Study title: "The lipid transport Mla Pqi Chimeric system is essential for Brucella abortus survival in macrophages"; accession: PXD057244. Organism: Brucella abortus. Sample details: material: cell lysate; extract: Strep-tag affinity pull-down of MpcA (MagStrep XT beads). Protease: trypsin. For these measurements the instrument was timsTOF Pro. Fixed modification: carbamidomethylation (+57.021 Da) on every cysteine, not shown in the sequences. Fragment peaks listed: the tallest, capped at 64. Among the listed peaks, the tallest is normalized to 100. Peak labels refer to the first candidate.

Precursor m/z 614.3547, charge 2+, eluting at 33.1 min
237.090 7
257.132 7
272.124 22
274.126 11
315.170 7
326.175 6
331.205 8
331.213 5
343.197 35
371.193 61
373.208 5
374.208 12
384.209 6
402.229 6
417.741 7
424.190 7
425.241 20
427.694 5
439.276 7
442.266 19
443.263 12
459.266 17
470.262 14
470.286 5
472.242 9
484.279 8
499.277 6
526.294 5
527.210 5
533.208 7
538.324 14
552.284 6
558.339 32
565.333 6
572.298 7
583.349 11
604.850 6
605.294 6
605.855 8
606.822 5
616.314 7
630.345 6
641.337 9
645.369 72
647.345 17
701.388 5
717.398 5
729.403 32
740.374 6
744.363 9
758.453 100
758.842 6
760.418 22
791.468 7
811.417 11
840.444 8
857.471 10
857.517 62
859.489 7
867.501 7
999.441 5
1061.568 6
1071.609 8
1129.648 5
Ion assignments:
| m/z | ion |
|---|---|
| 331.205 | y3 +GVR |
| 459.266 | y4 +Q |
| 558.339 | y5 +V |
| 645.369 | y6 +S |
| 758.453 | y7 +L |
| 857.517 | y8 +V |
| 1071.609 | y10 +DV |
| 272.124 | b3 +VGD |
| 371.193 | b4 +V |
| 470.262 | b5 +V |
| 583.349 | b6 +L |
| 470.286 | y9-17^2+ |
| 565.333 | b6-18 |
| 343.197 | a4 |
| 442.266 | a5 |
| 605.855 | precursor-17^2+ |
Proposed peptide: VGDVVLSVQGVR
Estimated confidence: 0.99
Theoretical neutral mass: 1226.6983 Da
Mass error: -2.8 ppm
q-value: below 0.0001
Protein: Serine protease (BruAb1_1212, Q57CT4)
Position in protein: 317-328